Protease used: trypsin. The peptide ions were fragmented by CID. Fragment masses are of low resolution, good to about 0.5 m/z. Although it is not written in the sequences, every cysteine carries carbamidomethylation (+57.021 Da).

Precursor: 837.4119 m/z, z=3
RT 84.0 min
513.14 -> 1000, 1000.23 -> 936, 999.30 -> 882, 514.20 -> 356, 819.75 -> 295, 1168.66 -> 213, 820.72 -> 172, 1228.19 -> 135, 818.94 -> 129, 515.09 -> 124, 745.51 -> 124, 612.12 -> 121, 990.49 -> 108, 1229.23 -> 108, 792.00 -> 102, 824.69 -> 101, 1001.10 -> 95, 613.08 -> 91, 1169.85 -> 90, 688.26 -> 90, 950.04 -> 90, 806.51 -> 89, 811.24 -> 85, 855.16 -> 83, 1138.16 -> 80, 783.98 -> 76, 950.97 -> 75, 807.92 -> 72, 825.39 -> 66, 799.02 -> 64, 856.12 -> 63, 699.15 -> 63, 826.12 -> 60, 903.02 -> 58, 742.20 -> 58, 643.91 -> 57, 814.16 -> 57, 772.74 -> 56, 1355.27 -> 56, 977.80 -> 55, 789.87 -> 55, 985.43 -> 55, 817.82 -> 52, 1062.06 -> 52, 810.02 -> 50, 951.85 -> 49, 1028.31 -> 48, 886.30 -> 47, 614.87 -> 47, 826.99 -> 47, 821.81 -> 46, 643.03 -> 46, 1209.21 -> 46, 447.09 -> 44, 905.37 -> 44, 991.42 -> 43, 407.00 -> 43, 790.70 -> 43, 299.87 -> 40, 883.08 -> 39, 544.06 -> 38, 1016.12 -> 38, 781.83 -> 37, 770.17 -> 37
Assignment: EEIGEENFFLFGATADQVPQLR (90%)
PTMs: none | Error: +0.5 ppm | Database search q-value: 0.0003 | Measured neutral mass: 2509.214 Da | Order not fixed by the main ion series: E1-F8, F9-F11, G12-A13, T14-Q17, P19-L21
Peaks accounted for:
513.14 -> 1000 y4, 1000.23 -> 936 unassigned, 999.30 -> 882 b18++, 514.20 -> 356 y4 isotope, 819.75 -> 295 b15-H2O++ or b15-NH3++, 1168.66 -> 213 b21++, 820.72 -> 172 unassigned, 1228.19 -> 135 unassigned, 818.94 -> 129 unassigned, 515.09 -> 124 unassigned, 745.51 -> 124 unassigned, 612.12 -> 121 y5, 990.49 -> 108 b18-H2O++, 1229.23 -> 108 unassigned, 792.00 -> 102 unassigned, 824.69 -> 101 unassigned, 1001.10 -> 95 unassigned, 613.08 -> 91 unassigned, 1169.85 -> 90 unassigned, 688.26 -> 90 unassigned, 950.04 -> 90 b17++, 806.51 -> 89 unassigned, 811.24 -> 85 unassigned, 855.16 -> 83 y7 or y15++, 1138.16 -> 80 unassigned, 783.98 -> 76 unassigned, 950.97 -> 75 unassigned, 807.92 -> 72 unassigned, 825.39 -> 66 unassigned, 799.02 -> 64 unassigned, 856.12 -> 63 unassigned, 699.15 -> 63 unassigned, 826.12 -> 60 unassigned, 903.02 -> 58 unassigned, 742.20 -> 58 b13++, 643.91 -> 57 unassigned, 814.16 -> 57 unassigned, 772.74 -> 56 unassigned, 1355.27 -> 56 b11, 977.80 -> 55 unassigned, 789.87 -> 55 unassigned, 985.43 -> 55 unassigned, 817.82 -> 52 unassigned, 1062.06 -> 52 unassigned, 810.02 -> 50 unassigned, 951.85 -> 49 unassigned, 1028.31 -> 48 unassigned, 886.30 -> 47 unassigned, 614.87 -> 47 unassigned, 826.99 -> 47 unassigned, 821.81 -> 46 unassigned, 643.03 -> 46 unassigned, 1209.21 -> 46 unassigned, 447.09 -> 44 unassigned, 905.37 -> 44 unassigned, 991.42 -> 43 unassigned, 407.00 -> 43 unassigned, 790.70 -> 43 unassigned, 299.87 -> 40 unassigned, 883.08 -> 39 unassigned, 544.06 -> 38 unassigned, 1016.12 -> 38 unassigned, 781.83 -> 37 y14++, 770.17 -> 37 unassigned